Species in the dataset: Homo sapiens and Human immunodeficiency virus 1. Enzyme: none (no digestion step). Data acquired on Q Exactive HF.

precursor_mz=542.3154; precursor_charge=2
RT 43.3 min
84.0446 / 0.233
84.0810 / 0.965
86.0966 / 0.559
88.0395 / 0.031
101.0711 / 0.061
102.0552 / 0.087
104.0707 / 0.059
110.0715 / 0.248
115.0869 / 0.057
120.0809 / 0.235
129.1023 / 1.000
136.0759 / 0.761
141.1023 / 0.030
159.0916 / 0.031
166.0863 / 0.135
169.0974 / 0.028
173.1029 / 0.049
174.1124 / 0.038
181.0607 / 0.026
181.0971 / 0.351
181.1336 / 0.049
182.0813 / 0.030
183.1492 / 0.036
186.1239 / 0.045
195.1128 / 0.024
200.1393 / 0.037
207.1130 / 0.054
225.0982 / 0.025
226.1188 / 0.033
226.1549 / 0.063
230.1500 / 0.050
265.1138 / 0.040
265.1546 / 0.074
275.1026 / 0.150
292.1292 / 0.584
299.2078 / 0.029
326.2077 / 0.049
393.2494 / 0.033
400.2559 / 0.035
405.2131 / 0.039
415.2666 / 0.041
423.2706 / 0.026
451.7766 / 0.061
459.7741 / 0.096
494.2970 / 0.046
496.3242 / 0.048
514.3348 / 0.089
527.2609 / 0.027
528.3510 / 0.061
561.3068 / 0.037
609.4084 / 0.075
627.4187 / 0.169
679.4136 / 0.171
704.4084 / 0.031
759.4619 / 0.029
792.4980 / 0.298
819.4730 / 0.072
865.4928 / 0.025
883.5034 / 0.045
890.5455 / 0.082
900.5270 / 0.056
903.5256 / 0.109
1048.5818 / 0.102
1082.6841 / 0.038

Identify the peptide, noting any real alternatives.
  YQIGKTKVF (99%)

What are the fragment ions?
84.0446 immonium Q-NH3 | 84.0810 immonium K-NH3 | 86.0966 immonium L/I | 101.0711 immonium Q | 120.0809 immonium F | 136.0759 immonium Y | 166.0863 y1+ | 186.1239 internal-GK | 230.1500 internal-KT | 265.1546 y2+ | 275.1026 b2-NH3+ | 292.1292 b2+ | 299.2078 internal-IGK | 393.2494 y3+ | 400.2559 internal-IGKT | 405.2131 b3+ | 415.2666 internal-GKTK | 451.7766 y8-H2O++ | 459.7741 b8++ | 494.2970 y4+ | 679.4136 y6+ | 792.4980 y7+ | 819.4730 b7+ | 900.5270 b8-H2O+ | 903.5256 y8-NH3+

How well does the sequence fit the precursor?
Error in ppm: +3.5 (calculated m/z 542.3135).

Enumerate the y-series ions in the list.
y1, y2, y3, y4, y6 and y7.